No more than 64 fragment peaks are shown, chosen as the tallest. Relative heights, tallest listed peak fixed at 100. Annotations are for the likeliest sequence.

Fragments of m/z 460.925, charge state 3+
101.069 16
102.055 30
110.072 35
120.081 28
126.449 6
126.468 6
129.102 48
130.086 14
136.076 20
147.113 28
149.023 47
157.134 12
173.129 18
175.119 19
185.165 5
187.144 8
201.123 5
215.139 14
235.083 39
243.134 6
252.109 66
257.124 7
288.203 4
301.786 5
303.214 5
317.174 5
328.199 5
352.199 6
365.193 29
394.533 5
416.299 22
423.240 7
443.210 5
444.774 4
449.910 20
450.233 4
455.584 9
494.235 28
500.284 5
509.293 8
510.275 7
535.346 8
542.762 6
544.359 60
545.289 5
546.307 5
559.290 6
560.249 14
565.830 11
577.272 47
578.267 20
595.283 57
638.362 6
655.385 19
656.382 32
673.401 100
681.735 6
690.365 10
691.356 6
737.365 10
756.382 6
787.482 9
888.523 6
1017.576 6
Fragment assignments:
147.11 → y1 +K
303.21 → y2 +R
416.30 → y3 +L
544.36 → y4 +Q
673.40 → y5 +E
252.11 → b2 +NH
365.19 → b3 +I
494.24 → b4 +E
595.28 → b5 +T
129.10 → y1-H2O
130.09 → y1-NH3
655.39 → y5-H2O
328.20 → y5-H2O++
235.08 → b2-NH3
577.27 → b5-H2O
187.14 → internal-TI-CO
215.14 → internal-TI
243.13 → internal-IE
102.06 → immonium E
110.07 → immonium H
Interpretation: NHIETIEQLRK
Estimated confidence: firm
Alternatives: n/a
Modified residues: none; Monoisotopic mass: 1379.7521 Da; Matched intensity: 59%; Backbone bonds with an ion: 9 of 10; From protein: Uncharacterized protein (SMACR_08670, A0A8S8ZL08); Position in protein: 193-203

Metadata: Source species: Sordaria macrospora. Sample details: strain: R19027 (wild type); genotype: wild type; genome: PRJNA391581; material: mycelium; time: 7 days; medium: BMM liquid medium; method: trypsin digestion, pH 8. Proteolysis was carried out with trypsin.